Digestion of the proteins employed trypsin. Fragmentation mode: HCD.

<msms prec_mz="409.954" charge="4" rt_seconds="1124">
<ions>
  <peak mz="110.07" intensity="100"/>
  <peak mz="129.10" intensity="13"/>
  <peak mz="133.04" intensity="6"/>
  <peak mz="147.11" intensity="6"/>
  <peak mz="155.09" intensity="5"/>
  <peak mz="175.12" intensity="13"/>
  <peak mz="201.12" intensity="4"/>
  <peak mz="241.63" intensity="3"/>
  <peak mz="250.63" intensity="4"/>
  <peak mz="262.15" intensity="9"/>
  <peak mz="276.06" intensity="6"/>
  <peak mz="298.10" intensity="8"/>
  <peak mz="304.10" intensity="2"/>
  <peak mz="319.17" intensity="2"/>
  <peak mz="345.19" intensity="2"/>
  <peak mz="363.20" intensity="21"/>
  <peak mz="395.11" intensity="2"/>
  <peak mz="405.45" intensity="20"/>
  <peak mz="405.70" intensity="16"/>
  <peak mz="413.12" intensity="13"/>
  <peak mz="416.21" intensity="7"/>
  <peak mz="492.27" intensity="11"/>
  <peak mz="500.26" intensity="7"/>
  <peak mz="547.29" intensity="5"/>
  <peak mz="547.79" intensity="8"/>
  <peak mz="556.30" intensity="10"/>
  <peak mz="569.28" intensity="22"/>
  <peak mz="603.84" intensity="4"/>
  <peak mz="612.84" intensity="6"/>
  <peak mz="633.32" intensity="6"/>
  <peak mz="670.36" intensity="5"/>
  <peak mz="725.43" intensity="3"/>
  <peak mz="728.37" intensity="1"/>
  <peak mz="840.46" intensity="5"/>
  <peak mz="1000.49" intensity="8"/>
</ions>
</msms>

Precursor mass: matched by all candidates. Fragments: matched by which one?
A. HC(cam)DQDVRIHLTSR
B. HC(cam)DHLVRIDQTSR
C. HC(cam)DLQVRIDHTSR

C = HC(cam)DLQVRIDHTSR. Matching b and y ions: 7 for A, 7 for B and 13 for C.

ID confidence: 0.99
Identified fragments:
110.07: immonium H
133.04: immonium C(cam)
175.12: y1
241.63: y4-H2O(2+)
250.63: y4(2+)
262.15: y2
276.06: internal C(cam)D
298.10: b2
345.19: y3-H2O
363.20: y3
395.11: b3-H2O
405.45: p-H2O(4+)
405.70: p-NH3(4+)
413.12: b3
492.27: y8(2+)
500.26: y4
547.29: y9-H2O(2+)
547.79: y9-NH3(2+)
556.30: y9(2+)
569.28: b9(2+)
603.84: y10-H2O(2+)
612.84: y10(2+)
670.36: y11(2+)
728.37: y6